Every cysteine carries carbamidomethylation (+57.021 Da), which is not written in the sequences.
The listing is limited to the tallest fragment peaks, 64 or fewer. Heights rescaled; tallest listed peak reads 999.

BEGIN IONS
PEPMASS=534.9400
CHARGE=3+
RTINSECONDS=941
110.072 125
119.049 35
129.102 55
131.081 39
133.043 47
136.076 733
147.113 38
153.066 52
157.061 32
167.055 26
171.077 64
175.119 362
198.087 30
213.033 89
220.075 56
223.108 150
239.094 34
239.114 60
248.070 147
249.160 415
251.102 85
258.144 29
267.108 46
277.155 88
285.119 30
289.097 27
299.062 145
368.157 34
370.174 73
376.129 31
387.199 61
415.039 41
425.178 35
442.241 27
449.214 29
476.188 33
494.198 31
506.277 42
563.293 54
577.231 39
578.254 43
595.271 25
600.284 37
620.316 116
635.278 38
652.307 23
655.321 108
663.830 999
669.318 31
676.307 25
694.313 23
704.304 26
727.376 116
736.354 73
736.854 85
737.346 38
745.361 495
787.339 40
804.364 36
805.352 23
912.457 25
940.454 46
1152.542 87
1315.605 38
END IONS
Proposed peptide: IYSNNQRPSGVPDR (very high, 99%)
Modified residues: none
Neutral mass: 1601.798 Da
Order not shown by the fragments: N5-Q6, P8-V11, P12-D13
Fragment matches:
ion	m/z
immonium Y	136.076
y1	175.119
YS-CO internal	223.108
a2	249.160
YS internal	251.102
b2	277.155
y3-NH3	370.174
y3	387.199
y8++	442.241
y10++	563.293
y11++	620.316
y12-NH3++	655.321
y12++	663.830
y7	727.376
y13-H2O++	736.354
y13-NH3++	736.854
y13++	745.361

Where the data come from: The sample under study is from Homo sapiens. Experimental condition: material: urine; clinical group: healthy; extract: protein fraction (ultrafiltration retentate, digested); fraction: fraction 6; method: LC-MS/MS, Q Exactive. Fragmentation: HCD.